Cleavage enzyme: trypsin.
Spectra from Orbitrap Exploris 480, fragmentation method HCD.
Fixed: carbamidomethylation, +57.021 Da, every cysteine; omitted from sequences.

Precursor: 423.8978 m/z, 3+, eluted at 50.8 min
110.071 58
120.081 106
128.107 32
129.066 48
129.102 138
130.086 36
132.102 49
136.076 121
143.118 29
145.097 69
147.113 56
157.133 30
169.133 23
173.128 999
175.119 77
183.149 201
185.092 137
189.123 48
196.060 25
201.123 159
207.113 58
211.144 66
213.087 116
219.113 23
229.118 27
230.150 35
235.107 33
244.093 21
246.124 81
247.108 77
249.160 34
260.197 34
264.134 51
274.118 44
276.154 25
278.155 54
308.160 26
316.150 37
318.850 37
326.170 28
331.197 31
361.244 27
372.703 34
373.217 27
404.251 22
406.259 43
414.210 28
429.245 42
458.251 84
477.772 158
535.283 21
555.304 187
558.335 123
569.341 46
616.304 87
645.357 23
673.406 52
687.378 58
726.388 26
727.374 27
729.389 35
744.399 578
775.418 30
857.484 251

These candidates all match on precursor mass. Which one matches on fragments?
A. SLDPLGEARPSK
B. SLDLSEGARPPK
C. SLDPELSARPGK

(A)
The number of matched b and y ions is 12 for A, 6 for B and 7 for C.

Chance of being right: 99%
Labelled peaks:
173.13  a2
744.40  y7
857.48  y8
183.15  int. PL-CO
201.12  b2
477.77  y9++
129.10  y1-H2O
185.09  int. PS
558.34  y5
213.09  int. DP
211.14  int. PL
687.38  y6
147.11  y1
429.25  y8++
318.85  y9+++
316.15  b3
130.09  y1-NH3
372.70  y7++
331.20  y3
326.17  int. LDP
414.21  int. GEAR
727.37  y7-NH3
229.12  int. LD
726.39  y7-H2O
535.28  y10++